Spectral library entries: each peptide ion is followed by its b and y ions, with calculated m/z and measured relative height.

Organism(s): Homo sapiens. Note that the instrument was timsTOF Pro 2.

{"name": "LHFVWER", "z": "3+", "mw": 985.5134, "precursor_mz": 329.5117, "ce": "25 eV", "ions": [[736.378,338,"y5+"],[497.287,43,"b4+"],[490.241,469,"y3+"],[398.219,1000,"b3+"],[304.162,604,"y2+"],[251.150,357,"b2+"]]}

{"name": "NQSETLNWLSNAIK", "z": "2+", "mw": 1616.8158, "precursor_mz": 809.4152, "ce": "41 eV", "ions": [[1375.722,386,"y12+"],[1358.634,189,"b12+"],[1288.690,263,"y11+"],[1173.553,161,"b10+"],[1159.647,446,"y10+"],[1086.521,221,"b9+"],[1058.599,565,"y9+"],[973.437,344,"b8+"],[945.515,477,"y8+"],[831.472,372,"y7+"],[787.358,168,"b7+"],[673.315,400,"b6+"],[645.393,453,"y6+"],[560.231,189,"b5+"],[532.309,1000,"y5+"],[459.183,253,"b4+"],[445.277,618,"y4+"],[331.234,417,"y3+"],[330.141,256,"b3+"],[260.197,281,"y2+"],[243.109,442,"b2+"]]}

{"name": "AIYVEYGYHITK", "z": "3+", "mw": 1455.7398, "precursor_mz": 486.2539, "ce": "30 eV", "ions": [[1209.594,404,"b10+"],[1109.563,347,"y9+"],[1010.494,362,"y8+"],[881.452,128,"y7+"],[718.388,830,"y6+"],[661.367,638,"y5+"],[505.751,1000,"y8++"],[498.303,496,"y4+"],[361.245,418,"y3+"]]}

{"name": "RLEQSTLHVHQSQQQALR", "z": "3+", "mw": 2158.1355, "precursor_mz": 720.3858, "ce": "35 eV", "ions": [[1095.565,397,"y9+"],[1064.585,504,"b9+"],[965.516,661,"b8+"],[958.506,934,"y8+"],[936.477,686,"b16++"],[830.448,306,"y7+"],[828.457,570,"b7+"],[773.416,604,"y13++"],[743.416,504,"y6+"],[666.350,604,"y11++"],[665.355,653,"b11++"],[601.325,983,"b10++"],[548.286,1000,"y9++"],[487.299,471,"y4+"],[399.235,413,"b3+"]]}

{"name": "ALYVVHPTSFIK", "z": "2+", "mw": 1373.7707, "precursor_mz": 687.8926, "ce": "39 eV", "ions": [[1228.672,217,"b11+"],[1190.657,356,"y10+"],[1115.588,648,"b10+"],[1027.594,287,"y9+"],[968.520,230,"b9+"],[928.525,578,"y8+"],[881.488,409,"b8+"],[829.457,409,"y7+"],[780.440,287,"b7+"],[692.398,870,"y6+"],[683.388,304,"b6+"],[595.345,469,"y5+"],[546.329,339,"b5+"],[494.297,513,"y4+"],[447.260,452,"b4+"],[407.265,500,"y3+"],[348.192,1000,"b3+"]]}

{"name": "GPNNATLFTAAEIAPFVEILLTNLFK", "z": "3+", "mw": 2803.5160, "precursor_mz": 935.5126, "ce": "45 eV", "ions": [[1090.651,610,"y9+"],[961.608,484,"y8+"],[848.524,600,"y7+"],[752.942,863,"y13++"],[735.440,537,"y6+"],[717.424,758,"y12++"],[622.356,1000,"y5+"],[521.308,537,"y4+"]]}

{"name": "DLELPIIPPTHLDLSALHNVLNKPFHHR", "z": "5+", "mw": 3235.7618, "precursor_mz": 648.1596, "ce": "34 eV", "ions": [[1261.691,56,"y10+"],[1222.159,559,"y21++"],[1173.633,683,"y20++"],[1147.648,56,"y9+"],[1048.580,354,"y8+"],[1045.568,565,"b19++"],[1006.053,646,"y17++"],[949.511,770,"y16++"],[935.496,342,"y7+"],[863.475,298,"b16++"],[835.455,621,"y14++"],[821.453,261,"y6+"],[794.466,56,"b7+"],[791.939,820,"y13++"],[756.421,571,"y12++"],[699.879,838,"y11++"],[693.358,776,"y5+"],[681.382,509,"b6+"],[631.349,497,"y10++"],[574.328,770,"y9++"],[471.245,484,"b4+"],[358.161,1000,"b3+"],[347.183,298,"y5++"],[229.118,584,"b2+"]]}

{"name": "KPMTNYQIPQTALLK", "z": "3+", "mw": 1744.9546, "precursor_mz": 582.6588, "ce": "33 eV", "ions": [[1011.620,173,"y9+"],[976.492,153,"b8+"],[883.561,329,"y8+"],[863.408,1000,"b7+"],[770.477,216,"y7+"],[735.349,765,"b6+"],[687.348,125,"b12++"],[673.424,647,"y6+"],[572.286,733,"b5+"],[545.366,408,"y5+"],[458.243,373,"b4+"],[444.318,251,"y4+"],[442.284,243,"y8++"],[432.208,349,"b7++"],[385.742,863,"y7++"],[373.281,149,"y3+"],[368.178,314,"b6++"],[357.195,541,"b3+"],[337.216,424,"y6++"],[260.197,220,"y2+"]]}

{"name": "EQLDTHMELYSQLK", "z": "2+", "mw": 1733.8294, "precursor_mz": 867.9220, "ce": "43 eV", "ions": [[1260.557,1000,"b10+"],[1148.577,529,"y9+"],[1011.518,420,"y8+"],[880.477,588,"y7+"],[724.326,782,"b6+"],[475.287,605,"y4+"],[371.193,76,"b3+"],[260.197,571,"y2+"]]}